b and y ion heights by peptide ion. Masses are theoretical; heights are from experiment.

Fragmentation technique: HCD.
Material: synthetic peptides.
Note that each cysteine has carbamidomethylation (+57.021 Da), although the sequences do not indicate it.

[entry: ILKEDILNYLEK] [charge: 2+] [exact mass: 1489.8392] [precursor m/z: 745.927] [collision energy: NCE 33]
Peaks
    m/z 632.843 height 100 assignment y10²⁺
    m/z 1136.583 height 64 assignment y9
    m/z 1007.541 height 40 assignment y8
    m/z 1264.678 height 36 assignment y10
    m/z 779.430 height 29 assignment y6
    m/z 689.385 height 27 assignment y11²⁺
    m/z 666.346 height 25 assignment y5
    m/z 276.155 height 21 assignment y2
    m/z 147.113 height 21 assignment y1
    m/z 892.514 height 19 assignment y7
    m/z 227.175 height 18 assignment b2
    m/z 389.239 height 18 assignment y3
    m/z 552.303 height 17 assignment y4
    m/z 484.313 height 17 assignment b4
    m/z 599.340 height 16 assignment b5
    m/z 712.424 height 8 assignment b6
    m/z 1102.614 height 6 assignment b9
    m/z 939.551 height 5 assignment b8
    m/z 355.270 height 5 assignment b3
    m/z 825.508 height 4 assignment b7
    m/z 1377.762 height 4 assignment y11
    m/z 504.274 height 4 assignment y8²⁺
    m/z 551.811 height 2 assignment b9²⁺
    m/z 1215.698 height 2 assignment b10
    m/z 1344.741 height 1 assignment b11
    m/z 470.279 height 1 assignment b8²⁺

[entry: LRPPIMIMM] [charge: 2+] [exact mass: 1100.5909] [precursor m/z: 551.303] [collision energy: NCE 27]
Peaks
    m/z 821.507 height 100 assignment b7
    m/z 708.423 height 54 assignment b6
    m/z 281.099 height 44 assignment y2
    m/z 411.257 height 35 assignment b7²⁺
    m/z 952.547 height 30 assignment b8
    m/z 150.058 height 25 assignment y1
    m/z 354.715 height 11 assignment b6²⁺
    m/z 577.382 height 11 assignment b5
    m/z 832.413 height 9 assignment y7
    m/z 270.192 height 8 assignment b2

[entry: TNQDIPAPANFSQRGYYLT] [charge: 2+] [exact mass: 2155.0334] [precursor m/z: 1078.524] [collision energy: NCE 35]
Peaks
    m/z 1584.781 height 100 assignment y14
    m/z 459.183 height 78 assignment b4
    m/z 216.098 height 60 assignment b2
    m/z 1416.691 height 39 assignment y12
    m/z 344.156 height 21 assignment b3
    m/z 987.489 height 15 assignment y8
    m/z 1134.558 height 9 assignment y9
    m/z 1248.601 height 9 assignment y10
    m/z 1487.728 height 9 assignment y13
    m/z 772.399 height 8 assignment y6
    m/z 900.457 height 6 assignment y7
    m/z 1697.865 height 6 assignment y15
    m/z 572.267 height 5 assignment b5
    m/z 1540.750 height 4 assignment b14
    m/z 233.150 height 3 assignment y2
    m/z 1319.638 height 3 assignment y11

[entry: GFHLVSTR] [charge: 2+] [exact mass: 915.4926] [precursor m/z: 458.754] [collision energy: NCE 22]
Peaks
    m/z 356.709 height 100 assignment y6²⁺
    m/z 575.351 height 41 assignment y5
    m/z 462.267 height 37 assignment y4
    m/z 342.156 height 34 assignment b3
    m/z 455.240 height 20 assignment b4
    m/z 363.199 height 13 assignment y3
    m/z 554.309 height 8 assignment b5
    m/z 712.410 height 7 assignment y6
    m/z 430.243 height 5 assignment y7²⁺
    m/z 175.119 height 4 assignment y1
    m/z 205.097 height 2 assignment b2
    m/z 276.167 height 2 assignment y2
    m/z 641.341 height 1 assignment b6

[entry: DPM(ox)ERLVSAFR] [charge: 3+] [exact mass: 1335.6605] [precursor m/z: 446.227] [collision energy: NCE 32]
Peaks
    m/z 480.257 height 100 assignment y4
    m/z 489.280 height 85 assignment y8²⁺
    m/z 562.798 height 54 assignment y9²⁺
    m/z 579.325 height 40 assignment y5
    m/z 175.119 height 25 assignment y1
    m/z 424.759 height 21 assignment y7²⁺
    m/z 393.224 height 16 assignment y3
    m/z 611.324 height 12 assignment y10²⁺
    m/z 692.409 height 12 assignment y6
    m/z 322.187 height 11 assignment y2
    m/z 758.350 height 6 assignment b6
    m/z 645.266 height 5 assignment b5
    m/z 213.087 height 5 assignment b2
    m/z 323.137 height 5 assignment b5²⁺
    m/z 240.632 height 5 assignment y4²⁺

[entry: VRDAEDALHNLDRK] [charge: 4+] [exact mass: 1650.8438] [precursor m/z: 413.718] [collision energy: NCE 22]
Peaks
    m/z 541.291 height 100 assignment y9²⁺
    m/z 483.778 height 37 assignment y8²⁺
    m/z 442.241 height 35 assignment b4
    m/z 448.259 height 34 assignment y7²⁺
    m/z 391.717 height 28 assignment y6²⁺
    m/z 286.145 height 17 assignment b5²⁺
    m/z 571.283 height 14 assignment b5
    m/z 361.196 height 11 assignment y9³⁺
    m/z 147.113 height 11 assignment y1
    m/z 343.659 height 10 assignment b6²⁺
    m/z 322.854 height 10 assignment y8³⁺
    m/z 518.266 height 10 assignment y13³⁺
    m/z 686.310 height 10 assignment b6
    m/z 605.812 height 9 assignment y10²⁺
    m/z 675.326 height 9 assignment b12²⁺
    m/z 152.111 height 9 assignment y2²⁺
    m/z 323.188 height 6 assignment y5²⁺
    m/z 645.368 height 5 assignment y5
    m/z 221.624 height 5 assignment b4²⁺
    m/z 757.348 height 5 assignment b7
    m/z 299.175 height 3 assignment y7³⁺

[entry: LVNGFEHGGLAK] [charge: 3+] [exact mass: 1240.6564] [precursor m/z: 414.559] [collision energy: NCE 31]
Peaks
    m/z 515.259 height 100 assignment y10²⁺
    m/z 458.238 height 81 assignment y9²⁺
    m/z 147.113 height 74 assignment y1
    m/z 582.336 height 73 assignment y6
    m/z 445.277 height 57 assignment y5
    m/z 711.378 height 57 assignment y7
    m/z 213.160 height 46 assignment b2
    m/z 218.150 height 33 assignment y2
    m/z 915.468 height 30 assignment y9
    m/z 429.727 height 28 assignment y8²⁺
    m/z 291.672 height 23 assignment y6²⁺
    m/z 564.793 height 20 assignment y11²⁺
    m/z 858.447 height 20 assignment y8
    m/z 356.193 height 15 assignment y7²⁺
    m/z 1029.511 height 11 assignment y10
    m/z 388.255 height 11 assignment y4
    m/z 911.437 height 5 assignment b9

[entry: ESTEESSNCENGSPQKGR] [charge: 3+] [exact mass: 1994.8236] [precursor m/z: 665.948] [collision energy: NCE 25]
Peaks
    m/z 710.815 height 100 assignment y13²⁺
    m/z 775.337 height 68 assignment y14²⁺
    m/z 667.299 height 37 assignment y12²⁺
    m/z 839.858 height 28 assignment y15²⁺
    m/z 890.382 height 26 assignment y16²⁺
    m/z 623.783 height 12 assignment y11²⁺
    m/z 566.762 height 7 assignment y10²⁺
    m/z 217.082 height 6 assignment b2
    m/z 933.898 height 4 assignment y17²⁺
    m/z 318.130 height 3 assignment b3
    m/z 585.347 height 3 assignment y5
    m/z 422.225 height 3 assignment y8²⁺
    m/z 447.172 height 2 assignment b4
    m/z 365.204 height 2 assignment y7²⁺
    m/z 293.177 height 2 assignment y5²⁺
    m/z 486.746 height 2 assignment y9²⁺
    m/z 232.140 height 1 assignment y2